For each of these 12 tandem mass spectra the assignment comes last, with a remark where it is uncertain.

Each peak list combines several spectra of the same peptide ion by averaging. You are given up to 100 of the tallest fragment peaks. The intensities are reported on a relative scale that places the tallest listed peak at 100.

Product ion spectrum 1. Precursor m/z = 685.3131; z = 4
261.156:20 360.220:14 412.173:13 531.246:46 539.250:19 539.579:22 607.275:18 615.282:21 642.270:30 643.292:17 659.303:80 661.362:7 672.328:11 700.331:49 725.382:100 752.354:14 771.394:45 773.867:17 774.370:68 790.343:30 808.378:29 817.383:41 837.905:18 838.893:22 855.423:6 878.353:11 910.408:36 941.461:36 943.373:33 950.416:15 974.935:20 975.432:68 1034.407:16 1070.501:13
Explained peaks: {"y_4": 531.246, "y_5 +Q": 659.303, "y_6 +M": 790.343, "y_8 +DE": 1034.407, "b_10^2": 615.282, "b_12^2 +IG": 700.331, "b_13^2 +F": 773.867, "b_14^2 +S": 817.383, "b_16^2 +AD": 910.408, "b_16^3": 607.275, "b_17^2 +E": 974.935, "b_14-H2O^2": 808.378}
Rank 1: PTHYHVLHDEIGFSADEMQEFVH
Estimated confidence: 90%
Modifications: none

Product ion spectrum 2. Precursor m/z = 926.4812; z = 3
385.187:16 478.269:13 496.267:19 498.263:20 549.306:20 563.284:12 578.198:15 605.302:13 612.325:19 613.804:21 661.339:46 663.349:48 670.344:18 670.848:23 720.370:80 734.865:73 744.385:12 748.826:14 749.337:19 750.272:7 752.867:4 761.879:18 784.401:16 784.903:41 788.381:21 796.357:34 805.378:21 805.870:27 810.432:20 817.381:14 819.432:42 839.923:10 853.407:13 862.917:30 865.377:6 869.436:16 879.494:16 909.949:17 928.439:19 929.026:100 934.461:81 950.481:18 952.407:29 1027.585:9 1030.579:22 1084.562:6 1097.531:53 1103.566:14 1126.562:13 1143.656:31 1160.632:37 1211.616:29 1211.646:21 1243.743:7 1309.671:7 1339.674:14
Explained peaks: {"y_4": 478.269, "y_5 +A": 549.306, "y_7 +GG": 663.349, "y_8 +G": 720.370, "y_9 +V": 819.432, "y_10 +D": 934.461, "y_11 +Y": 1097.531, "y_13 +VL": 1309.671, "b_4": 385.187, "b_5 +L": 498.263, "b_9": 869.436, "b_13": 1339.674, "y_21-NH3^2": 1103.566}
Rank 1: MPGVLGSVQQQTIEVLYDVGGGAVGFR
Estimated confidence: 90%
Modifications: none

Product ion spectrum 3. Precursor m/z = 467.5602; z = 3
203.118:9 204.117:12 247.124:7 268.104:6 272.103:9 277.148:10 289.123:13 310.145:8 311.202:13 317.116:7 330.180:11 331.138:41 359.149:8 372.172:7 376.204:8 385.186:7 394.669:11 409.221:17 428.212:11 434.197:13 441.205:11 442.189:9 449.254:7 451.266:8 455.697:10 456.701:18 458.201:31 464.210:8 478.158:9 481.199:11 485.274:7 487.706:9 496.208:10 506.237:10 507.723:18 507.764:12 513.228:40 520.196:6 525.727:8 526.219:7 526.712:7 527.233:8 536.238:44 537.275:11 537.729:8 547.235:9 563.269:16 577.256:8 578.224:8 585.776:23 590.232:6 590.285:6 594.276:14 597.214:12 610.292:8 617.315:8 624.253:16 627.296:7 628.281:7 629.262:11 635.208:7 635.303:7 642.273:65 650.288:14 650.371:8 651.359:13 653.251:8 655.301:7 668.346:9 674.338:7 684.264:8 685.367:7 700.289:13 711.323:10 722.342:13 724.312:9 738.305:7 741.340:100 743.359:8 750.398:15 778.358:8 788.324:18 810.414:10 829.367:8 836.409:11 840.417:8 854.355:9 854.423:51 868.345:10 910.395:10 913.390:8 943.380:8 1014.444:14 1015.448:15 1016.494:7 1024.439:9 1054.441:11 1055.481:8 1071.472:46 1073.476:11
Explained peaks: {"y_4": 513.228, "y_5 +E": 642.273, "y_6 +V": 741.340, "y_7 +L": 854.423, "y_8 +C[Carbamidomethyl]": 1014.444, "y_8^2": 507.723, "y_9 +G": 1071.472, "y_9^2": 536.238, "y_10^2 +V": 585.776, "y_11^2 +V": 635.303, "b_3 +MVV": 330.180, "b_5 +GC[Carbamidomethyl]": 547.235, "y_3-NH3": 359.149, "y_4-NH3": 496.208, "y_5-H2O": 624.253, "y_6-NH3": 724.312, "y_7-H2O": 836.409, "y_9-NH3": 1054.441, "y_9-H2O^2": 527.233, "y_10-NH3^2": 577.256, "a_2": 203.118, "int(GC[Carbamidomethyl]L)": 331.138, "int(VEHD)": 481.199, "y_8 iso1": 1015.448}
Rank 1: MVVGC[Carbamidomethyl]LVEHDNK
Estimated confidence: 99%
Modifications: carbamidomethylation on C5

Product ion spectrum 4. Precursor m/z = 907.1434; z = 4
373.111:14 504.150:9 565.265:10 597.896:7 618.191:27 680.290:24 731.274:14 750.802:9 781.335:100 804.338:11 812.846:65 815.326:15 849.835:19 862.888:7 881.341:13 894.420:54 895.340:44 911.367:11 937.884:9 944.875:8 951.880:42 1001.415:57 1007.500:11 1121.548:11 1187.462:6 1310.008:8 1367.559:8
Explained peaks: {"y_4": 565.265, "y_5 +D": 680.290, "y_6 +T": 781.335, "y_7 +I": 894.420, "y_8 +L": 1007.500, "y_9 +N": 1121.548, "y_13^2": 812.846, "b_14^2": 750.802, "b_15^2 +E": 815.326, "b_16^2 +C[Carbamidomethyl]": 895.340, "b_17^2 +I": 951.880, "b_18^2 +V": 1001.415, "b_21^2 +PC[Carbamidomethyl]D": 1187.462, "b_23^2 +MN": 1310.008, "y_13-NH3^2": 804.338, "b_13-H2O": 1367.559, "int(PC[Carbamidomethyl]D)": 373.111, "int(PC[Carbamidomethyl]DM)": 504.150, "int(PC[Carbamidomethyl]DMN)": 618.191, "int(PC[Carbamidomethyl]DMNL)": 731.274}
Rank 1: LPAETGQHDDTGYDEC[Carbamidomethyl]IVPC[Carbamidomethyl]DMNLITDQDFR
Estimated confidence: 90%
Modifications: carbamidomethylation on C16 and carbamidomethylation on C20

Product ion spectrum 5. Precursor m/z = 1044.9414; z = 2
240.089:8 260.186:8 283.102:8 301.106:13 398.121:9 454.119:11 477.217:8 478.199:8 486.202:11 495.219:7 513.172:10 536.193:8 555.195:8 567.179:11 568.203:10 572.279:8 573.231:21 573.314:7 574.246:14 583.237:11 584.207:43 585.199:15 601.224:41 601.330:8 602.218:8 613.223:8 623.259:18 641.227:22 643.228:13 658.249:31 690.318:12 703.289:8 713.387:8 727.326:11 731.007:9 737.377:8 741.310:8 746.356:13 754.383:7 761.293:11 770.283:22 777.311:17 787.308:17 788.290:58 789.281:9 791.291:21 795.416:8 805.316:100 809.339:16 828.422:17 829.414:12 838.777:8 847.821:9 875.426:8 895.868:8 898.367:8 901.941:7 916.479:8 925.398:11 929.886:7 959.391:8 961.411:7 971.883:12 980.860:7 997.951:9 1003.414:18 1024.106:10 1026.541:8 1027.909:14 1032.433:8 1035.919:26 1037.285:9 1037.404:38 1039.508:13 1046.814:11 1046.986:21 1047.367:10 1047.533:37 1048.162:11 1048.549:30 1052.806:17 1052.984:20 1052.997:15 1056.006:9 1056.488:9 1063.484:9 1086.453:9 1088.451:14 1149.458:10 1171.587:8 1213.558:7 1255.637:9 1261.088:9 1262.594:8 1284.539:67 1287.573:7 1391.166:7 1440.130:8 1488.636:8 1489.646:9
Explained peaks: {"y_5": 623.259, "y_6 +W": 809.339, "y_8 +YN": 1086.453, "y_10 +PT": 1284.539, "y_12 +GF": 1488.636, "b_3 +N[Deamidated]GQ": 301.106, "b_5 +NW": 601.224, "b_6 +G": 658.249, "b_7 +F": 805.316, "b_9 +PT": 1003.414, "b_3-H2O": 283.102, "b_4-NH3": 398.121, "b_5-NH3": 584.207, "b_6-NH3": 641.227, "b_7-H2O": 787.308, "b_7-NH3": 788.290, "b_10-NH3": 1149.458, "a_5": 573.231, "a_7": 777.311, "p-H2O^2": 1035.919, "int(GQNW)": 486.202, "b_5 iso1": 602.218, "b_7-NH3 iso1": 789.281, "y_12 iso1": 1489.646}
Rank 1: N[Deamidated]GQNWGFPTYNWEEMSK
Estimated confidence: 80%
Runners-up: NGQ[Deamidated]NWGFPTYNWEEMSK 5%
Too few site-determining ions to place the modification firmly.

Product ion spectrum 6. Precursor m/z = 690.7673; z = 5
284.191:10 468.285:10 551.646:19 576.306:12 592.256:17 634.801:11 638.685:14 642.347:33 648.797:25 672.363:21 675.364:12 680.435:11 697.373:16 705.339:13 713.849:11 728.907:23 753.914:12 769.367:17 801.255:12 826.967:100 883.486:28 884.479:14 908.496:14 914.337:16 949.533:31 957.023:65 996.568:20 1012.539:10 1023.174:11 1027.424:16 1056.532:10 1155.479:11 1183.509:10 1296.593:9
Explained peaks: {"y_4": 468.285, "y_6 +LV": 680.435, "y_9 +PGD": 949.533, "y_12^2 +HEK": 672.363, "y_13^2 +L": 728.907, "y_15^2 +PV": 826.967, "y_15^3": 551.646, "y_16^2 +Y": 908.496, "y_17^2 +P": 957.023, "y_26^3": 1023.174, "b_3 +LGL": 284.191, "b_10": 1183.509, "b_10^2": 592.256, "b_11 +L": 1296.593, "b_11^2": 648.797, "b_12^2 +L": 705.339, "b_13^2 +Q": 769.367, "y_18-NH3^2": 1012.539, "int(PVLHE)": 576.306}
Rank 1: LGLVEC[Carbamidomethyl]MNHELLQPYPVLHEKPGDLVAHIK
Estimated confidence: 90%
Modifications: carbamidomethylation on C6

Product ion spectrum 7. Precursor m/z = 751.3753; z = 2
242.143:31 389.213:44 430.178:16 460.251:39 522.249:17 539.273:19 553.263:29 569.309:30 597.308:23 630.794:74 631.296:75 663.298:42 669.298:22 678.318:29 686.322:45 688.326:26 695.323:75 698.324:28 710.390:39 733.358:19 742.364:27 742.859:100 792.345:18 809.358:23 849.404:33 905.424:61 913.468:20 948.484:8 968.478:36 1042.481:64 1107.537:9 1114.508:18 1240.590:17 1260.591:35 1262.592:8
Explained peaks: {"y_5": 663.298, "y_6 +E": 792.345, "y_7 +L": 905.424, "y_8 +H": 1042.481, "y_10 +FA": 1260.591, "y_10^2": 630.794, "b_2 +LQ": 242.143, "b_3 +F": 389.213, "b_4 +A": 460.251, "b_5 +H": 597.308, "b_6 +L": 710.390, "b_8 +EE": 968.478, "b_9^2 +H": 553.263, "b_11^2 +YS": 678.318, "y_11-NH3^2": 686.322, "b_11-H2O^2": 669.298, "a_5": 569.309, "p-H2O^2": 742.364, "p-NH3^2": 742.859, "y_10^2 iso1": 631.296}
Rank 1: LQFAHLEEHYSK
Estimated confidence: 99%
Modifications: none

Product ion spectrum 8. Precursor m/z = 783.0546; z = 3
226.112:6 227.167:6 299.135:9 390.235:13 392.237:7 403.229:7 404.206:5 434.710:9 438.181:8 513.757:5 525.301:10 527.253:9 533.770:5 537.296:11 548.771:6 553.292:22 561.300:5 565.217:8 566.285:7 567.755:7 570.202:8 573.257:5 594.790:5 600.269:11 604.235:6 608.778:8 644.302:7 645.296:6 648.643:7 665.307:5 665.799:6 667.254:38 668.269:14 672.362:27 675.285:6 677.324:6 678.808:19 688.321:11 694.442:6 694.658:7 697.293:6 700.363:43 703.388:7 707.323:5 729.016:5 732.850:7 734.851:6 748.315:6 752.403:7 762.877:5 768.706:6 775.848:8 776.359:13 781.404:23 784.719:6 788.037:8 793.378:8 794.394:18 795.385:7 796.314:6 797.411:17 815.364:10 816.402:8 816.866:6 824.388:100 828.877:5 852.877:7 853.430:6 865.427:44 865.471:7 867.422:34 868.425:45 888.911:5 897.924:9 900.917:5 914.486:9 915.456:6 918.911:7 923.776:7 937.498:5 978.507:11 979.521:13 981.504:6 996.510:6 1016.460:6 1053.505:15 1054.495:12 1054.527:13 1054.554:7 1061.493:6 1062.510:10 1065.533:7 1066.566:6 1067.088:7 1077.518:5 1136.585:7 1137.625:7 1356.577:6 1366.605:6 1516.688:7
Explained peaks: {"y_7": 781.404, "y_8 +S": 868.425, "y_8^2": 434.710, "y_9 +L": 981.504, "y_10^2 +D": 548.771, "y_14^2": 775.848, "y_15^2 +P": 824.388, "y_16^2 +F": 897.924, "b_2 +LL": 227.167, "b_3 +Y": 390.235, "b_4 +Y": 553.292, "b_5 +F": 700.363, "b_6 +P": 797.411, "b_11": 1366.605, "y_6-NH3": 677.324, "y_15-H2O^2": 815.364, "y_16-H2O^2": 888.911, "a_4": 525.301, "a_5": 672.362, "int(PQDND)": 570.202, "int(PPQDND)": 667.254, "y_14^2 iso1": 776.359}
Rank 1: LLYYFPPQDNDLSSYLVGDK
Estimated confidence: 90%
Modifications: none

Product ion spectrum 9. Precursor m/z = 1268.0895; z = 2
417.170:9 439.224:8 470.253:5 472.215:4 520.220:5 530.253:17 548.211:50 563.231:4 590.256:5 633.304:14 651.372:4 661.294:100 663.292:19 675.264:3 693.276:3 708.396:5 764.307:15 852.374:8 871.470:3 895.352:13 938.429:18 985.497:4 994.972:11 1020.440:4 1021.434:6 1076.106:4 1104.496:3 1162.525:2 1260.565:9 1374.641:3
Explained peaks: {"y_3 +TYR": 439.224, "y_5 +LV": 651.372, "y_6 +G": 708.396, "y_7 +Y": 871.470, "y_8 +N": 985.497, "b_5": 548.211, "b_6 +I": 661.294, "b_9 +PDF": 1020.440, "b_11 +AA": 1162.525, "a_5": 520.220, "a_6": 633.304, "int(DMVA)": 417.170}
Rank 1: MDMVAIPDFAAGAMENYGLVTYR
Estimated confidence: 90%
Modifications: none

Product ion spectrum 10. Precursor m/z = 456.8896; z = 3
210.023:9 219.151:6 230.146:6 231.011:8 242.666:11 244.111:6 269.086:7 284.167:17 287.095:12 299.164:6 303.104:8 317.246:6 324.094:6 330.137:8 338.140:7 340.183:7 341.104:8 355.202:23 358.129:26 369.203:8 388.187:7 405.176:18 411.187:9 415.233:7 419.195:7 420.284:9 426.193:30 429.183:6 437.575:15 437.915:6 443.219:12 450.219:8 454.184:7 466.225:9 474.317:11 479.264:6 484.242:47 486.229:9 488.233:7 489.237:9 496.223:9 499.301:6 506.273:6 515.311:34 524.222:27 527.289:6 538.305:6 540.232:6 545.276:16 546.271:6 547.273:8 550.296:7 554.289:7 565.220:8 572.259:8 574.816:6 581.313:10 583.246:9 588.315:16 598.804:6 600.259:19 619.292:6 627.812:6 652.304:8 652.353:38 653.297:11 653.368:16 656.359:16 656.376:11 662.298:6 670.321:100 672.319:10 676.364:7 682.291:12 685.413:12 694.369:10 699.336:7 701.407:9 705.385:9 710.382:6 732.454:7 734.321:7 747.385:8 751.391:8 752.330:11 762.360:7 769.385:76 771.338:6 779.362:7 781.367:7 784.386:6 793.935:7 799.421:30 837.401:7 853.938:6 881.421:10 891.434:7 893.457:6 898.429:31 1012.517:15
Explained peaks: {"y_2 +HK": 284.167, "y_3 +A": 355.202, "y_4 +E": 484.242, "y_5 +W": 670.321, "y_6 +V": 769.385, "y_7 +E": 898.429, "y_8^2 +I": 506.273, "y_10^2 +NA": 598.804, "b_3 +N[Deamidated]GN": 287.095, "b_4 +A": 358.129, "b_6 +IE": 600.259, "b_7 +V": 699.336, "y_4-H2O": 466.225, "y_5-H2O": 652.304, "y_5-NH3": 653.297, "y_6-H2O": 751.391, "y_7-NH3": 881.421, "b_3-H2O": 269.086, "b_4-NH3": 341.104, "b_5-NH3": 454.184, "b_7-NH3": 682.291, "a_4": 330.137, "a_6": 572.259, "int(NAI)": 299.164, "int(EAH)": 338.140, "int(VWEA)": 486.229, "int(WEAH)": 524.222}
Rank 1: N[Deamidated]GNAIEVWEAHK
Estimated confidence: 80%
Runners-up: NGN[Deamidated]AIEVWEAHK 15%
Too few site-determining ions to place the modification firmly.

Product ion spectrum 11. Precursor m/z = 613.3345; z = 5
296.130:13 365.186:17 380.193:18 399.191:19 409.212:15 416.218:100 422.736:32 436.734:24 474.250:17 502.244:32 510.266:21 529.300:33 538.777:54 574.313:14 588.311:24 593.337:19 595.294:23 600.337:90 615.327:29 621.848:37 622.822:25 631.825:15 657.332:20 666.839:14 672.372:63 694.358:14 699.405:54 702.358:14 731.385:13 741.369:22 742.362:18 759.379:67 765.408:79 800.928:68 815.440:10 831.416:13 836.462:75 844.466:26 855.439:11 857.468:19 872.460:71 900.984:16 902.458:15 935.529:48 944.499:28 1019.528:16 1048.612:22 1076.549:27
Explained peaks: {"y_4": 416.218, "y_5 +I": 529.300, "y_6 +A": 600.337, "y_7 +V": 699.405, "y_8 +H": 836.462, "y_9 +V": 935.529, "y_10 +L": 1048.612, "y_11^2 +H": 593.337, "y_12^2 +G": 621.848, "y_13^2 +T": 672.372, "y_14^2 +W": 765.408, "y_15^2 +A": 800.928, "y_16^2 +L": 857.468, "y_17^2 +S": 900.984, "y_18^2 +S": 944.499, "b_3 +LNH": 365.186, "b_4 +H": 502.244, "b_5 +L": 615.327, "b_6 +S": 702.358, "b_7 +G": 759.379, "b_7^2": 380.193, "b_8 +L": 872.460, "b_8^2": 436.734, "b_9 +F": 1019.528, "b_9^2": 510.266, "b_10 +G": 1076.549, "b_10^2": 538.777, "b_11^2 +V": 588.311, "b_12^2 +S": 631.825, "y_4-NH3": 399.191, "b_7-H2O": 741.369, "b_8-NH3": 855.439, "b_12-H2O^2": 622.822, "b_17-NH3^2": 902.458, "a_4": 474.250, "a_7": 731.385, "a_8": 844.466, "int(TGH)": 296.130, "int(TGHL)": 409.212, "b_7-H2O iso1": 742.362}
Rank 1: LNHHLSGLFGVSSLAWTGHLVHVAIPGSR
Estimated confidence: 99%
Modifications: none

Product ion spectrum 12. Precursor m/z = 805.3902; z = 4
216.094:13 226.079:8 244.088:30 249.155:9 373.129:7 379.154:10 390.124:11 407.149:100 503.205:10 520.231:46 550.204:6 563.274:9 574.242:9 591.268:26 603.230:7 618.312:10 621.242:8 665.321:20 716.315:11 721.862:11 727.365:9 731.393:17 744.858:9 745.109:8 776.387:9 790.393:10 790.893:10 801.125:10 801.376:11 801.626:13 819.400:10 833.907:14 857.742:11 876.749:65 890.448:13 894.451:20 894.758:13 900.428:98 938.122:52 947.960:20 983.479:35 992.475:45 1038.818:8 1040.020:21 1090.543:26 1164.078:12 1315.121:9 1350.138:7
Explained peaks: {"y_5": 618.312, "y_6 +I": 731.393, "y_7 +Y": 894.451, "y_11^2": 665.321, "y_12^2 +L": 721.862, "y_13^2 +H": 790.393, "y_14^2 +S": 833.907, "y_15^2 +L": 890.448, "y_16^2 +D": 947.960, "y_17^2 +A": 983.479, "y_18^2 +L": 1040.020, "y_19^2 +T": 1090.543, "y_19^3": 727.365, "y_20^2 +F": 1164.078, "y_20^3": 776.387, "y_21^3 +E": 819.400, "y_22^3 +D": 857.742, "y_23^3 +G": 876.749, "y_24^2 +A": 1350.138, "y_24^3": 900.428, "y_25^3 +L": 938.122, "y_26^3 +Y": 992.475, "b_2 +NE": 244.088, "b_3 +Y": 407.149, "b_4 +L": 520.231, "b_5 +A": 591.268, "b_2-H2O": 226.079, "b_3-NH3": 390.124, "b_4-NH3": 503.205, "b_5-NH3": 574.242, "a_2": 216.094, "a_3": 379.154, "a_5": 563.274, "p-NH3^4": 801.125, "int(AGDE)": 373.129, "y_13^2 iso1": 790.893, "p-NH3^4 iso1": 801.376, "p-NH3^4 iso2": 801.626}
Rank 1: NEYLAGDEFTLADLSHLPNSHYIVNTER
Estimated confidence: 99%
Modifications: none

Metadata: The sample analysed here came from Zea mays. Tandem mass spectra were obtained by CID.